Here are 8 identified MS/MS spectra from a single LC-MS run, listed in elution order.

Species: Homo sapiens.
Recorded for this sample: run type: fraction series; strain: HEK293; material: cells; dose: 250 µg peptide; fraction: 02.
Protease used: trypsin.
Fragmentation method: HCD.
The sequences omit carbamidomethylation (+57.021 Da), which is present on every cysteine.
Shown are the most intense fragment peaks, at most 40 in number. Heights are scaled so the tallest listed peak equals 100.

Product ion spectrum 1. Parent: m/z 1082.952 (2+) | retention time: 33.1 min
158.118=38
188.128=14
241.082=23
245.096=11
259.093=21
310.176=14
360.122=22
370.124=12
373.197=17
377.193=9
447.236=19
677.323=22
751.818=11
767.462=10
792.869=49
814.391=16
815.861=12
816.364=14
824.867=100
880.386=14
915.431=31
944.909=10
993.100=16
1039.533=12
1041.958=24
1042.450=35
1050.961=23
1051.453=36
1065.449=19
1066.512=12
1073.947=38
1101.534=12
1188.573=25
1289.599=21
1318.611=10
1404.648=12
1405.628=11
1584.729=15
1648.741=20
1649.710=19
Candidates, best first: {"EEEEPM[Oxidation]DTSSVTHTEHYK": 0.99}
Modifications: oxidation on M6
Protein match: Heterogeneous nuclear ribonucleoprotein R (HNRNPR, O43390)
Fragment annotation: b2-H2O 241.082, PM[Oxidation] internal 245.096, b2 259.093, y2 310.176, PM[Oxidation]D internal 360.122, b3-H2O 370.124, y3 447.236, y5 677.323, y14-CH4SO(2+) 792.869, y6 814.391, y14-H2O(2+) 815.861, y14-NH3(2+) 816.364, y14(2+) 824.867, y15-H2O(2+) 880.386, y7 915.431, y16-H2O(2+) 944.909, precursor-CH4SO(2+) 1050.961, precursor-CH4SO(2+)+i 1051.453, precursor-H2O(2+) 1073.947, y9 1101.534, y10 1188.573, y11 1289.599, y12 1404.648, y14-CH4SO 1584.729, y14 1648.741

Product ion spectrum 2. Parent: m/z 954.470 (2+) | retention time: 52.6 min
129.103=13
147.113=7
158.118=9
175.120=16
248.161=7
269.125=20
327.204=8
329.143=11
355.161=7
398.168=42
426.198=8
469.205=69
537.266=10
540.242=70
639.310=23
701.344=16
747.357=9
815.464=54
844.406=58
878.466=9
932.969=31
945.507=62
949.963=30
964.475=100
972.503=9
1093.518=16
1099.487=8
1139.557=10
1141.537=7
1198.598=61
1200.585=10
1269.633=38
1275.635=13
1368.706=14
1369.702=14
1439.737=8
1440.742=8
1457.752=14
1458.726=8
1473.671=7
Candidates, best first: {"[Carbamyl]-PQEAAVAPEKPPASDETK": 0.99}
Modifications: carbamylation on the N-terminus
Protein match: Myristoylated alanine-rich C-kinase substrate (MARCKS, P29966)
Fragment annotation: y1-H2O 129.103, y1 147.113, y2 248.161, b2 269.125, b3 398.168, b4 469.205, b5 540.242, b6 639.310, y7 747.357, y8 844.406, y9 972.503, y11 1198.598, y12 1269.633, y13 1368.706, y13+i 1369.702, y14 1439.737, y14+i 1440.742

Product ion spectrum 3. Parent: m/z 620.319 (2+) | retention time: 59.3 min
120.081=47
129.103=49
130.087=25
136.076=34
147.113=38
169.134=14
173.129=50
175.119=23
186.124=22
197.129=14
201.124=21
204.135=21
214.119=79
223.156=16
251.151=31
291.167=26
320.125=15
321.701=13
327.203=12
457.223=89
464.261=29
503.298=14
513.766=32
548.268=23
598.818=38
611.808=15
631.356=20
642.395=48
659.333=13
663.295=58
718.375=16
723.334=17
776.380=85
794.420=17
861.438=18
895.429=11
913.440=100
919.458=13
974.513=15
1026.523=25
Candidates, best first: {"[Carbamyl]-AVIHIDEQSGK": 0.99}
Modifications: carbamylation on the N-terminus
Protein match: DNA-directed RNA polymerase III subunit RPC1 (POLR3A, O14802)
Fragment annotation: y1-H2O 129.103, y1-NH3 130.087, y1 147.113, a2 186.124, y2 204.135, b2 214.119, IH-CO internal 223.156, IH internal 251.151, y3 291.167, b3 327.203, y8(2+) 457.223, b4 464.261, y9(2+) 513.766, y5 548.268, precursor-NH3(2+) 611.808, y6 663.295, y7 776.380, y8-H2O 895.429, y8 913.440, y9 1026.523

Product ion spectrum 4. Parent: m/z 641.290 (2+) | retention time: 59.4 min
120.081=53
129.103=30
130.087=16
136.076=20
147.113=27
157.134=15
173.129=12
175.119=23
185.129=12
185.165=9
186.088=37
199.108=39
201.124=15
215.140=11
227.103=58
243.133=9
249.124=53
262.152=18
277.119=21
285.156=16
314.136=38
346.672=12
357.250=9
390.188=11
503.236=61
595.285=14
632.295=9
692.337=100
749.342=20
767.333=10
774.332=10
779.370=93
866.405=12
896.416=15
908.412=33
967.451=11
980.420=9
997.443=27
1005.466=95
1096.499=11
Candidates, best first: {"FEPESPGFESR": 0.99}
Modifications: none
Protein match: Zinc finger protein 768 (ZNF768, Q9H5H4)
Fragment annotation: immonium F 120.081, y1 175.119, EP-CO internal 199.108, EP internal 227.103, a2 249.124, y2 262.152, b2 277.119, PES internal 314.136, y6(2+) 346.672, y7(2+) 390.188, y9(2+) 503.236, y5 595.285, y6 692.337, y7 779.370, y8 908.412, y9 1005.466

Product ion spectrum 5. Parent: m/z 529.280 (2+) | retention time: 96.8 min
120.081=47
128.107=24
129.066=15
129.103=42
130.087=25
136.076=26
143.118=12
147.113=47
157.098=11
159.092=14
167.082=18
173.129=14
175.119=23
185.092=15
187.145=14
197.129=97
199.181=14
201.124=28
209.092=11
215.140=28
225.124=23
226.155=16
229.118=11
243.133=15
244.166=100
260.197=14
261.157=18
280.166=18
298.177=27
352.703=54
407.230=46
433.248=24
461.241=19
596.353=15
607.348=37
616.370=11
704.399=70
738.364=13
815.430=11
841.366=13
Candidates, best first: {"[Gln->pyro-Glu]-QIEPSLYPK": 0.99}
Modifications: cyclisation to pyroglutamate on the N-terminus
Protein match: RNA polymerase II-associated protein 3 (RPAP3, Q9H6T3)
Fragment annotation: y1-H2O 129.103, y1-NH3 130.087, immonium Y 136.076, y1 147.113, PS-CO internal 157.098, PS-H2O internal 167.082, SL-CO internal 173.129, PS internal 185.092, a2 197.129, SL internal 201.124, IE-CO internal 215.140, b2 225.124, y2-H2O 226.155, IE internal 243.133, y2 244.166, PSL-H2O internal 280.166, PSL internal 298.177, y6(2+) 352.703, y3 407.230, PSLY internal 461.241, y5 607.348, y6 704.399, y7-H2O 815.430

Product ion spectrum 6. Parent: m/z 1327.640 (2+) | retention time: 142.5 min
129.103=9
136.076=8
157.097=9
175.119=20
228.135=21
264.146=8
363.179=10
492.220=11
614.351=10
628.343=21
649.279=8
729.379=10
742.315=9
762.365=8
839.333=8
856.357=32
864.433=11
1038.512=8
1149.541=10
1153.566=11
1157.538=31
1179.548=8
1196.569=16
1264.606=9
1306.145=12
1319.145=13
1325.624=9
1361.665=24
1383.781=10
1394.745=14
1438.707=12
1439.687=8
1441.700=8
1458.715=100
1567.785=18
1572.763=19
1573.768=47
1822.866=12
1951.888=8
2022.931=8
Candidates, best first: {"[Carbamyl]-LALPGHAESYNPPPEYLLSEEER": 0.99}
Modifications: carbamylation on the N-terminus
Protein match: Ribosome biogenesis protein BOP1 (BOP1, Q14137)
Fragment annotation: a1 129.103, immonium Y 136.076, b1 157.097, y1 175.119, b2 228.135, PGHA internal 363.179, PGHAE internal 492.220, y5 649.279, y6 762.365, y8 1038.512, y9-H2O 1149.541, y20(2+) 1157.538, b11-NH3 1179.548, b11 1196.569, y10 1264.606, y11 1361.665, y12-NH3 1441.700, y12 1458.715, y13 1572.763, y15 1822.866, y16 1951.888, y17 2022.931

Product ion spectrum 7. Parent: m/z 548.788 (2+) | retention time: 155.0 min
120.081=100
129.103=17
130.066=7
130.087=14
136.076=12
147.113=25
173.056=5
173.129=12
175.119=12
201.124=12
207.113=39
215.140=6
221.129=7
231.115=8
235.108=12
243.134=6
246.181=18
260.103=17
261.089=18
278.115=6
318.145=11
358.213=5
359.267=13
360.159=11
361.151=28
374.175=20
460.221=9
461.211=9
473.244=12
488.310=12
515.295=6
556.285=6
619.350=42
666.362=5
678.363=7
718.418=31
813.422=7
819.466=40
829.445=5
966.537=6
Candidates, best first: {"[Carbamyl]-SFTVMELVK": 0.99}
Modifications: carbamylation on the N-terminus
Protein match: Endoribonuclease LACTB2 (LACTB2, Q53H82)
Fragment annotation: immonium F 120.081, y1-H2O 129.103, y1-NH3 130.087, y1 147.113, TV-CO internal 173.129, TV internal 201.124, EL-CO internal 215.140, VM internal 231.115, EL internal 243.134, y2 246.181, b2-H2O 260.103, ME internal 261.089, b2 278.115, y3 359.267, VME internal 360.159, b3-H2O 361.151, MEL internal 374.175, b4-H2O 460.221, TVME internal 461.211, VMEL internal 473.244, y4 488.310, y5 619.350, y6 718.418, y7 819.466, y8 966.537

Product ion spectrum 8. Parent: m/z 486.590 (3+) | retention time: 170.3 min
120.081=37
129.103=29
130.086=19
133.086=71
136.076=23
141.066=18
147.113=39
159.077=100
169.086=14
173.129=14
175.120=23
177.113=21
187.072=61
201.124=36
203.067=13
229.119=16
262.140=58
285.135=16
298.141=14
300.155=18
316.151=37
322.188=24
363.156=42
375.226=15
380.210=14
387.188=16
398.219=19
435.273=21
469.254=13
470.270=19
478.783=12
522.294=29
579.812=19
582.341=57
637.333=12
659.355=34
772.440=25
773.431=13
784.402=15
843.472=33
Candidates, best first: {"DALSDLALHFLN[Deamidated]K": 0.99}
Modifications: deamidation on N12
Protein match: T-complex protein 1 subunit delta (CCT4, P50991)
Fragment annotation: immonium F 120.081, y1-H2O 129.103, y1-NH3 130.086, y1 147.113, a2 159.077, LS-CO internal 173.129, b2 187.072, LS internal 201.124, SD internal 203.067, DL internal 229.119, y2 262.140, HF internal 285.135, LSD-H2O internal 298.141, b3 300.155, LSD internal 316.151, ALH internal 322.188, y3 375.226, b4 387.188, LHF internal 398.219, LALH internal 435.273, ALHF internal 469.254, y8-NH3(2+) 470.270, y8(2+) 478.783, y4 522.294, y10(2+) 579.812, y5 659.355, y6 772.440, y7 843.472